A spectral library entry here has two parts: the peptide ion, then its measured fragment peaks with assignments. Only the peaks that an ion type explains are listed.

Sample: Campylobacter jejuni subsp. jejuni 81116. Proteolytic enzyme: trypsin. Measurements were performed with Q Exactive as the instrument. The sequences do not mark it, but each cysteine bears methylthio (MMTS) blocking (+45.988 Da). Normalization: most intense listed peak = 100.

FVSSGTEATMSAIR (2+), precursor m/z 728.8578
102.0551 4 imm E
120.0809 100 imm F
219.1491 74 a2+
233.0952 1 internal TM
247.1439 23 b2+
334.1737 6 b3+
509.7564 2 y10-H2O++
577.3140 9 y5+
678.3613 18 y6+
749.3969 29 y7+
860.4315 2 y8-H2O+
878.4384 21 y8+
979.4857 13 y9+
1018.4969 4 y10-H2O+
1036.5090 23 y10+
1105.5267 3 y11-H2O+
1123.5396 24 y11+
1192.5625 12 y12-H2O+
1210.5723 83 y12+
1309.6337 3 y13+
ID confidence: almost certain, 99%

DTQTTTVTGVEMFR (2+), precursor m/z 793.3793
101.0713 41 imm Q
120.0809 18 imm F
175.1192 21 y1+
189.0873 12 a2+
212.1040 23 internal TQ-H2O
230.1134 16 internal TQ
258.1454 6 internal VTG
286.1391 7 internal GVE
305.1594 8 y2-NH3+
322.1864 8 y2+
327.1315 25 b3-H2O+
331.1613 4 internal TQT
345.1396 10 b3+
387.1879 5 internal TGVE
428.1742 12 b4-H2O+
436.1970 5 y3-NH3+
446.1873 13 b4+
453.2283 17 y3+
529.2245 10 b5-H2O+
582.2689 16 y4+
630.2715 5 b6-H2O+
676.3362 7 y12-H2O++
681.3381 7 y5+
729.3449 3 b7-H2O+
738.3599 42 y6+
822.3861 4 y7-NH3+
839.4072 100 y7+
938.4761 48 y8+
1021.5089 3 y9-H2O+
1039.5243 70 y9+
1140.5724 59 y10+
1241.6182 53 y11+
ID confidence: almost certain, 99%